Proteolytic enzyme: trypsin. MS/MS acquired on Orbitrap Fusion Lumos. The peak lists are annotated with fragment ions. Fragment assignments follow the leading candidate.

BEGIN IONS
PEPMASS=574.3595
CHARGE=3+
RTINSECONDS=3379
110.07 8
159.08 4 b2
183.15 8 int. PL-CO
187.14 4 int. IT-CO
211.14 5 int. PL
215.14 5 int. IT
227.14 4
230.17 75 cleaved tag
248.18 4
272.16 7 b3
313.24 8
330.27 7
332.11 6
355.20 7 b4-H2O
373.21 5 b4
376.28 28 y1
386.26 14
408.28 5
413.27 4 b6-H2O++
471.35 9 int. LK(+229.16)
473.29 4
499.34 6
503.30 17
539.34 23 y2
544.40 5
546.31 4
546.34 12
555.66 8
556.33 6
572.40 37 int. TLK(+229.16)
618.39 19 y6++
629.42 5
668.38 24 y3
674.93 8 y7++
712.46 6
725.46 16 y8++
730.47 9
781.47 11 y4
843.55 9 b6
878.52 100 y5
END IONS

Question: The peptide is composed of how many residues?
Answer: Its length is 11 residues.

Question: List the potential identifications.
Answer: TGITLK(+229.16)PLEYK(+229.16)
Chance of being right: 99%

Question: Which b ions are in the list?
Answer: b2, b3, b4 and b6.

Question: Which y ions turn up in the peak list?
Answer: y1, y2, y3, y4, y5, y6, y7 and y8.

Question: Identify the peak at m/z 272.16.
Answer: m/z 272.16 is due to b3, that is, the first 3 residues (TGI), charge 1+.